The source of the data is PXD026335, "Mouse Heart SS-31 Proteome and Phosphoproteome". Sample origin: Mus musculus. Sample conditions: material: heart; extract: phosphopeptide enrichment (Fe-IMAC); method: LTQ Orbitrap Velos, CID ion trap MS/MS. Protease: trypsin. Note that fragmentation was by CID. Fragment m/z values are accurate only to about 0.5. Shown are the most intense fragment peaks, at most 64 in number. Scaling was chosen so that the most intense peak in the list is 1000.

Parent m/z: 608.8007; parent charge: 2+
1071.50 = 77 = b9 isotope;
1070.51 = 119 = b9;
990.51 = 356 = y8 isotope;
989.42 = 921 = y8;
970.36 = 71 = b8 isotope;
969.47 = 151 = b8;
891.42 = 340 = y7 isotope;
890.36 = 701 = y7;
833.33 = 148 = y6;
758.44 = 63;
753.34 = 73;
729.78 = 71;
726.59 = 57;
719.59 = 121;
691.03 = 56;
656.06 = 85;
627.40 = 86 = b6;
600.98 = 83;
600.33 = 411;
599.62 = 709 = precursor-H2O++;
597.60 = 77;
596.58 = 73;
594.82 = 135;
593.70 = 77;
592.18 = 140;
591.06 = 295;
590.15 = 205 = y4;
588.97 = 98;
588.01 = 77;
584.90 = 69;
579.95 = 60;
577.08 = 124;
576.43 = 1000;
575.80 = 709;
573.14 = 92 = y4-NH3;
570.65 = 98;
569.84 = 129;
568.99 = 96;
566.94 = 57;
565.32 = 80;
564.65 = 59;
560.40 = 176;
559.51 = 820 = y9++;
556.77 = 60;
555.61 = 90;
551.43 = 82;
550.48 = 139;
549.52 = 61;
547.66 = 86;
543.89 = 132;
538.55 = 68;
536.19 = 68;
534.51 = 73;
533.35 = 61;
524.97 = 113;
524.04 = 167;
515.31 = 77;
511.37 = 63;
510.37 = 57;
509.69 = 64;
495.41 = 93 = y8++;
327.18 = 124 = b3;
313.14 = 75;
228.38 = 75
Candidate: VKVGNEY(+79.97)VTK (98%)
Molecular formula: C51H86N13O19P | Monoisotopic mass: 1215.5901 Da | Error: -2.6 ppm | Cleavages seen: 7 of 9 | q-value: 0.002 | Precursor neutral mass: 1215.587 Da | Order taken from the database: N5-E6, Y7-V8